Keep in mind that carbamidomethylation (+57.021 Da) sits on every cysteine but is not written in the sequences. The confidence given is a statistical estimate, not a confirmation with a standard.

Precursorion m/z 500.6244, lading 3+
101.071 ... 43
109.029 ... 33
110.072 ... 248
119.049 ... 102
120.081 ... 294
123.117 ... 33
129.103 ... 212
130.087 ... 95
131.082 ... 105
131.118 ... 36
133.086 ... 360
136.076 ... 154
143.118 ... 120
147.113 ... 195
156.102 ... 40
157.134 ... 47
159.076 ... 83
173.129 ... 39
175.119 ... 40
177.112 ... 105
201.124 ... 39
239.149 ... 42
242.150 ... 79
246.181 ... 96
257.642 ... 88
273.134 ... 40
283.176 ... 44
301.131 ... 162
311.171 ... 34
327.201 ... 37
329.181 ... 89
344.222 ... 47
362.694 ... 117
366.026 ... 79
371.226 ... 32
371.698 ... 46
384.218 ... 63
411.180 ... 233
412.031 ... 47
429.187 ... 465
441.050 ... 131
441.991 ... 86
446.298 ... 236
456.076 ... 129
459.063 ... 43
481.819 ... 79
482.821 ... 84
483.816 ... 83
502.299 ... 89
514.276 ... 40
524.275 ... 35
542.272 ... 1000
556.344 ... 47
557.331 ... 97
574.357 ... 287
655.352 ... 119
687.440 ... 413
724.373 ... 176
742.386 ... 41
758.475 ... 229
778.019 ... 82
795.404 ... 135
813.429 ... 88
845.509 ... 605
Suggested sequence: HYQLLSALQSLVK
ID confidence: very high
PTMs: none | Mass error: +0.4 ppm | Share of listed intensity explained: 70% | Cleavages seen: 10 of 12 | Precursor neutral mass: 1498.851 Da | Order not fixed by the main ion series: H1-Y2, S10-L11
Fragment assignments:
- y1, 147.113
- y2, 246.181
- y4, 446.298
- y5, 574.357
- y6, 687.440
- y6^2+, 344.222
- y7, 758.475
- y8, 845.509
- b2, 301.131
- b3, 429.187
- b4, 542.272
- b5, 655.352
- b6, 742.386
- b6^2+, 371.698
- b7, 813.429
- y1-18, 129.103
- y1-17, 130.087
- y5-18, 556.344
- y5-17, 557.331
- y7-17^2+, 371.226
- b3-18, 411.180
- b6-18, 724.373
- b6-18^2+, 362.694
- a2, 273.134
- a4, 514.276
- internal-SA-28, 131.082
- internal-SA, 159.076
- internal-LS-28, 173.129
- internal-LS, 201.124
- internal-QL, 242.150
- internal-LQS-18, 311.171
- internal-LQS, 329.181
- immonium Q, 101.071
- immonium H, 110.072
- immonium Y, 136.076

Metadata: The biological material was derived from Homo sapiens. Sample conditions: extract: K-GG peptide immunoprecipitation; treatment: none. The enzyme used for digestion was trypsin. Method used for fragmentation: HCD.